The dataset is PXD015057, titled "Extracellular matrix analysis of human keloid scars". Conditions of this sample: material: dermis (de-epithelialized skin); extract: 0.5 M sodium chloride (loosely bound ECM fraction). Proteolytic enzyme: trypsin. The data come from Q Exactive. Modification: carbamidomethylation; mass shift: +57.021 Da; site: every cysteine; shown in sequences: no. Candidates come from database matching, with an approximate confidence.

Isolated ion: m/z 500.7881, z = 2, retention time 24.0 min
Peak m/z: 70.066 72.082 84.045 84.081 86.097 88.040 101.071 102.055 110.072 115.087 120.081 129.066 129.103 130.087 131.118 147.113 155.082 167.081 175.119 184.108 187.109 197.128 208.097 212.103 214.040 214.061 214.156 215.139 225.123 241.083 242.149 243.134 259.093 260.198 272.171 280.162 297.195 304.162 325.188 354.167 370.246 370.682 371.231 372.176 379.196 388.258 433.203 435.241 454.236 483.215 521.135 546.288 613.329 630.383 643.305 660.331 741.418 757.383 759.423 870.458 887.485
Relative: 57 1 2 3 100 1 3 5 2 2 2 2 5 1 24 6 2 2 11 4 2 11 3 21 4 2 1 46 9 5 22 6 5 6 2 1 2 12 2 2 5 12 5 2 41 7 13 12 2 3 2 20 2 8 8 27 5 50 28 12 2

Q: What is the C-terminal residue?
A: K (lysine).

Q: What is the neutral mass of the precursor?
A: M = (m/z − 1.00728) × 2 = 999.562 Da.

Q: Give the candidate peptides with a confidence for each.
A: LQEEIQLK
Assignment confidence: 0.99
Competing matches: nothing close

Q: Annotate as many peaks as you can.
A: 84.045 Imm-E-H2O, 84.081 Imm-K-NH3, 86.097 Imm-L/I, 101.071 Imm-Q, 102.055 Imm-E, 129.103 y1-H2O, 130.087 y1-NH3, 147.113 y1, 214.156 a2, 225.123 b2-NH3, 242.149 b2, 260.198 y2, 354.167 b3-NH3, 370.246 y3-H2O, 371.231 y3-NH3, 372.176 int(EEI), 388.258 y3, 435.241 y7-H2O++, 483.215 b4-NH3, 613.329 b5, 630.383 y5, 741.418 y6-H2O, 759.423 y6, 870.458 y7-NH3, 887.485 y7
Probably mixed in: ELPNIEER (2+), giving 175.119 y1, 243.134 b2, 304.162 y2, 433.203 y3, 546.288 y4, 660.331 y5, 757.383 y6